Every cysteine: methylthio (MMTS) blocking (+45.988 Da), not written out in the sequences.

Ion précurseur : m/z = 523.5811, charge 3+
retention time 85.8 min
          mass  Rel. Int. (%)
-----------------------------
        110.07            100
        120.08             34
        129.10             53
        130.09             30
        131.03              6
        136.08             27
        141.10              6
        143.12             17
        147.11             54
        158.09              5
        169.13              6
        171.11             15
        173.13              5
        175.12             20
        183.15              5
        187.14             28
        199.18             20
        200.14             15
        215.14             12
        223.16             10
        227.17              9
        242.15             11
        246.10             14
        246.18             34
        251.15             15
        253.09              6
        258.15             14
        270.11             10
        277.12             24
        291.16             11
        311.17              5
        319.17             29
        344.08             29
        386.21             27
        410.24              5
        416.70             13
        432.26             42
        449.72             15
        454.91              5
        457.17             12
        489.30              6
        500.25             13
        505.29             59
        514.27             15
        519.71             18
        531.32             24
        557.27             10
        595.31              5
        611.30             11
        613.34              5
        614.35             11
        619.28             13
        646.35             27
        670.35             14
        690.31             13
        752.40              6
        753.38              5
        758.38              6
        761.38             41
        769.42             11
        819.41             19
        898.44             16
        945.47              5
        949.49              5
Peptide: GCHLLTHDDVIGSR (0.99)
Formula: C64H105N21O21S2 | Calculated mass: 1567.7235 Da | Error: -1.3 ppm | Explained intensity: 35% | Bonds covered: 11 of 13 | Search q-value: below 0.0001 | Organism: Saccharomyces cerevisiae | Order not fixed by the main ion series: G1-C2, G12-S13
Annotation: 110.07: imm H; 432.26: y4; 761.38: y7; 319.17: y3; 344.08: b3; 646.35: y6; 531.32: y5; 175.12: y1; 519.71: b9(2+); 898.44: y8; 449.72: y8(2+); 258.15: internal IGS; 500.25: y9(2+); 457.17: b4; 454.91: y12(3+); 158.09: y1-NH3

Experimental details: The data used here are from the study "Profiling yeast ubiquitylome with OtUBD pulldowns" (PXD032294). Derived from Saccharomyces cerevisiae. The sample: material: whole cell lysate, affinity pulldown eluate; medium: YPD; time: mid-exponential phase. Digestion protease: trypsin. Instrument for these spectra: Q Exactive.